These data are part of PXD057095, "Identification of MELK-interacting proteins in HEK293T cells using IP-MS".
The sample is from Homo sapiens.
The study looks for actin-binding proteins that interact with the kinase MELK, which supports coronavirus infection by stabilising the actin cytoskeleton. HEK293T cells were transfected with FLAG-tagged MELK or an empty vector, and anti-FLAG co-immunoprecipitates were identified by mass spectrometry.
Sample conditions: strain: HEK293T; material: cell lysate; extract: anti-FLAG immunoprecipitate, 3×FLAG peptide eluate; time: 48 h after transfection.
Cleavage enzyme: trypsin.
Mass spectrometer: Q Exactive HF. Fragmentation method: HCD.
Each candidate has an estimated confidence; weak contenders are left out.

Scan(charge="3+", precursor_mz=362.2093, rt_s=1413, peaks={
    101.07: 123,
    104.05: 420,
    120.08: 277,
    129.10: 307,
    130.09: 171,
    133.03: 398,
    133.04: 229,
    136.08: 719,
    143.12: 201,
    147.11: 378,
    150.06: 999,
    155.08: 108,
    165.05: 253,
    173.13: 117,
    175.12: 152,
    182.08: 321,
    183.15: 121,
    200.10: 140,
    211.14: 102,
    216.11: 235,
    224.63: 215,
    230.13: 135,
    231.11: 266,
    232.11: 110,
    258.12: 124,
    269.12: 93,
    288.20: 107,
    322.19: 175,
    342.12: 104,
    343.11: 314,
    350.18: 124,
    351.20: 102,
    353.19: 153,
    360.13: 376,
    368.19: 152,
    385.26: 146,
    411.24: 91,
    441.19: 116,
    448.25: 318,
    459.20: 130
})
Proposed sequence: KHGVVPLATY (0.45)
Matched peaks:
y1 182.08
immonium Y 136.08